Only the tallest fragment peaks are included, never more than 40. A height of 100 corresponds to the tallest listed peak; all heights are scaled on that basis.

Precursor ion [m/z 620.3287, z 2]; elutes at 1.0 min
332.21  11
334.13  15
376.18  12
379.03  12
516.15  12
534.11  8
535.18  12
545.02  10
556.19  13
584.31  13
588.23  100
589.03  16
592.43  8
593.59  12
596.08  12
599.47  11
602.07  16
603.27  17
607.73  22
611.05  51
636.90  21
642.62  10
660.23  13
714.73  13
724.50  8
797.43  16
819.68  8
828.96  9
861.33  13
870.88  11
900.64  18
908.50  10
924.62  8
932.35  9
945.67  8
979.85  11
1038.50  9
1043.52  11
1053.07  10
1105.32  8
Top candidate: IGHAHSGM(ox)GK(tmt)
Match confidence: confident
Modifications: oxidation on M8 and a TMT 6/10/11-plex tag on K10
Chemical formula: C49[13C]4H87N16[15N]O15S
Theoretical neutral mass: 1238.6393 Da
Cleavages seen: 7 of 9
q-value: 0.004
Organism: Homo sapiens
Measured neutral mass: 1238.643 Da
Order not shown by the fragments: I1-G2, M8-G9
Peak identities: y1 = 376.18, b4 = 379.03, b5 = 516.15, y8++ = 535.18, b6 = 603.27, prec-H2O++ = 611.05, b7 = 660.23, y6 = 861.33, y7 = 932.35

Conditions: Species of origin: Homo sapiens. Digest: trypsin. Run on Orbitrap Fusion, fragmented with CID. Fragments were measured at unit resolution, so match them within 0.5 m/z.